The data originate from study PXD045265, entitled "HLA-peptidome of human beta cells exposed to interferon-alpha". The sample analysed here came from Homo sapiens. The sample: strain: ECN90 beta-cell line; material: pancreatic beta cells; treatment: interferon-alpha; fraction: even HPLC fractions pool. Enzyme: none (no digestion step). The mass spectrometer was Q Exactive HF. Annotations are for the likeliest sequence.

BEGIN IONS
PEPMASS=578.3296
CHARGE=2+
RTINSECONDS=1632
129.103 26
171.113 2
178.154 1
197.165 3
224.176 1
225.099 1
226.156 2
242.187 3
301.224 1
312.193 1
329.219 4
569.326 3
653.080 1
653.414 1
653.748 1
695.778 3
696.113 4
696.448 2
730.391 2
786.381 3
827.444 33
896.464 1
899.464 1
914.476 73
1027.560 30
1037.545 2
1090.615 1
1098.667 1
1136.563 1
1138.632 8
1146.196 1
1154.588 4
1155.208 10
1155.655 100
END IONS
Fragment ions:
mz,ion
129.103,y1-H2O
224.176,b2-H2O
242.187,b2
301.224,a3
312.193,b3-NH3
329.219,b3
569.326,p-H2O++
730.391,y5
827.444,y6
896.464,y7-H2O
914.476,y7
1027.560,y8
1155.655,p
Proposed peptides:
#1 KISPYYRTK	99%
Modifications: none; Chemical formula: C54H86N14O14; Calculated mass: 1154.6448 Da; Mass error: -0.1 ppm; Matched intensity: 83%; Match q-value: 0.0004; Protein: SAGA-associated factor 29 (SGF29, Q96ES7)